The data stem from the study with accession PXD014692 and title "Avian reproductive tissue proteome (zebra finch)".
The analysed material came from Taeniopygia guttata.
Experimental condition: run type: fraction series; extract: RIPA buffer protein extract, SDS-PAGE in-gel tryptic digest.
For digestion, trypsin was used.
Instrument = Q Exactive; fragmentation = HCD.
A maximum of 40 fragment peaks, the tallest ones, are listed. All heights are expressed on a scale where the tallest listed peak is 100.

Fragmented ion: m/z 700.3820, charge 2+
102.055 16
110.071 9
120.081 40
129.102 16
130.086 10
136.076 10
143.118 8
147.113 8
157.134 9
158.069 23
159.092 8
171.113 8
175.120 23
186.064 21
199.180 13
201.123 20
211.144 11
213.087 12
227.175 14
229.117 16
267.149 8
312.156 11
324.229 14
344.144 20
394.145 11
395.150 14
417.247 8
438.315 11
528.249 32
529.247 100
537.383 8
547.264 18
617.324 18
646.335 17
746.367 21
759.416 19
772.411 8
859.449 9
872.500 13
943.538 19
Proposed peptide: DLDIAILVGSMPR
Chance of being right: 0.99
Mods: none | Formula: C61H106N16O19S | Error: -3.3 ppm | Share of listed intensity explained: 25% | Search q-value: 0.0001 | Measured neutral mass: 1398.749 Da | Residues the ladder does not order: D1-L2, G9-P12
Annotated peaks: 175.120 [y1], 201.123 [a2], 229.117 [b2], 344.144 [b3], 547.264 [y5], 646.335 [y6], 759.416 [y7], 872.500 [y8], 943.538 [y9]